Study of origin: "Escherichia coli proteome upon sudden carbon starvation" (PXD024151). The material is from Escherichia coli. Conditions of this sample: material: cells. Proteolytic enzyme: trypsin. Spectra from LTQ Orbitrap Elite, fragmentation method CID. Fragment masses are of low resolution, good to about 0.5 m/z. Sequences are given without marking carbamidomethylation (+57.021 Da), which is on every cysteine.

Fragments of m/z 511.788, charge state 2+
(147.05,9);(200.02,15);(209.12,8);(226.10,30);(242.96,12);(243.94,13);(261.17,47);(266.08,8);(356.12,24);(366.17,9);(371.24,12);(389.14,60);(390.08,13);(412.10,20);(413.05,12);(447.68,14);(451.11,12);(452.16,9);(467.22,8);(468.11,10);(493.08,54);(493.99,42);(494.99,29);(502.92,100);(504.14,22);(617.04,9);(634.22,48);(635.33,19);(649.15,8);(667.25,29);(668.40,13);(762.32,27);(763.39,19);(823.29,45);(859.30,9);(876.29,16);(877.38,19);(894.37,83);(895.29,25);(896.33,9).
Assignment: KAGVYDKNK - 99%
Modifications: none | Elemental formula: C45H75N13O14 | Theoretical neutral mass: 1021.5556 Da | Matched intensity: 70% | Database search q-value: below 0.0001 | Protein match: Malate dehydrogenase (mdh, P61891) | Protein positions: 134-142 | Taxon: Escherichia coli
Ions assigned: {"y1": 147.05, "y2": 261.17, "y3": 389.14, "y4": 504.14, "y5": 667.25, "y7": 823.29, "y7++": 412.10, "y8": 894.37, "y8++": 447.68, "b2": 200.02, "b4": 356.12, "b6": 634.22, "b7": 762.32, "b8": 876.29, "y2-H2O": 242.96, "y3-H2O": 371.24, "y8-NH3": 877.38, "b8-NH3": 859.30, "precursor-H2O++": 502.92, "y3 13C": 390.08, "b6 13C": 635.33, "y5 13C": 668.40, "y8 13C": 895.29}